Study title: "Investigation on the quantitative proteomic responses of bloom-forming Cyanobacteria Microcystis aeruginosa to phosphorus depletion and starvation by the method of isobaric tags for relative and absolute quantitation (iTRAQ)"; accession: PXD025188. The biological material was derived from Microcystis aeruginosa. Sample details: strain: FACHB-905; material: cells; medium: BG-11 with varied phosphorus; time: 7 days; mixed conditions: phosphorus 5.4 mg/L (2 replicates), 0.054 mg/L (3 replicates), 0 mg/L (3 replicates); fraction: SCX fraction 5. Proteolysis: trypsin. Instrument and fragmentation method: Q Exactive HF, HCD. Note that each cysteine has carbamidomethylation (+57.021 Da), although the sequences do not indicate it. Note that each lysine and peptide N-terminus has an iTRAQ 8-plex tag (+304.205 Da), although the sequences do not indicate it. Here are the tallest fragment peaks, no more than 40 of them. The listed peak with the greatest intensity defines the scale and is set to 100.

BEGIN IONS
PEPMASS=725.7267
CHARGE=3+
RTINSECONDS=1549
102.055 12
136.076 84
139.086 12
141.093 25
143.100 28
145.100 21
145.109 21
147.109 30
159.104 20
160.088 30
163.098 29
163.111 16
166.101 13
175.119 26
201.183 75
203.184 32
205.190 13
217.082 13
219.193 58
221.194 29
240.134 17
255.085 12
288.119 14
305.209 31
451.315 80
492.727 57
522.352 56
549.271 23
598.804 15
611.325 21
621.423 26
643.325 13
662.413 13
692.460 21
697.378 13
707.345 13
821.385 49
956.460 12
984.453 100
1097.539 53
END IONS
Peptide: TEGDNYIVASEAVAK (confidence 0.99)
Modified residues: only the fixed ones | Calculated mass: 2174.1680 Da | Precursor error: -4.5 ppm | Matched intensity: 45% | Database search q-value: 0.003 | Observed mass: 2174.158 Da | Cleavage: one end was not made by the enzyme
Fragment annotation:
102.055	E immonium
136.076	Y immonium
288.119	internal ASE
305.209	whole tag
451.315	y1
522.352	y2
621.423	y3
692.460	y4
707.345	b4
821.385	b5
956.460	a6
984.453	b6
1097.539	b7